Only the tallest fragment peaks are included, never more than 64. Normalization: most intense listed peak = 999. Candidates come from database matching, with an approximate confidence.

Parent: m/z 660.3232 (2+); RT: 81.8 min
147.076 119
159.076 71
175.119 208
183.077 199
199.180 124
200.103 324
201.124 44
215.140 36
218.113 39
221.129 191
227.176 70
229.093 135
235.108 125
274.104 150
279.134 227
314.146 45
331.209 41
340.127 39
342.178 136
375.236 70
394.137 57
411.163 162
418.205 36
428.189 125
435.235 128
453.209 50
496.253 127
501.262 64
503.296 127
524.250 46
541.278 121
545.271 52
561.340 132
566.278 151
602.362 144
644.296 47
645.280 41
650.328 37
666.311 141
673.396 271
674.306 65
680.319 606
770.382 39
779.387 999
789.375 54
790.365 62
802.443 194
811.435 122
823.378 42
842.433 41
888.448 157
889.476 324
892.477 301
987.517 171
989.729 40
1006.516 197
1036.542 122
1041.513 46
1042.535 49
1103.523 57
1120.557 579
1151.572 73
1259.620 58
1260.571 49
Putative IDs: {"AQNNIVNMRPY": "90%"}
PTMs: none
Mass error: -10.1 ppm
Bonds covered: 8 of 10
Taxon: Bdellovibrio bacteriovorus
Precursor neutral mass: 1318.632 Da
Termini: one end was not made by the enzyme
Fragment assignments: 183.077 b2-17; 200.103 b2; 229.093 internal NN; 279.134 y2; 314.146 b3; 342.178 internal NNI; 411.163 b4-17; 418.205 y3-17; 428.189 b4; 435.235 y3; 501.262 internal VNMR; 524.250 b5-17; 541.278 b5; 566.278 y4; 680.319 y5; 779.387 y6; 892.477 y7; 1006.516 y8; 1103.523 y9-17; 1120.557 y9

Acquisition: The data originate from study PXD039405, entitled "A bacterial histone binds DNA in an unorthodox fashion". Conditions of this sample: organism: Bdellovibrio bacteriovorus; material: cells; extract: whole cell extract; method: Q Exactive, HCD, 120 min gradient. Digested with trypsin. The fragments were produced by HCD.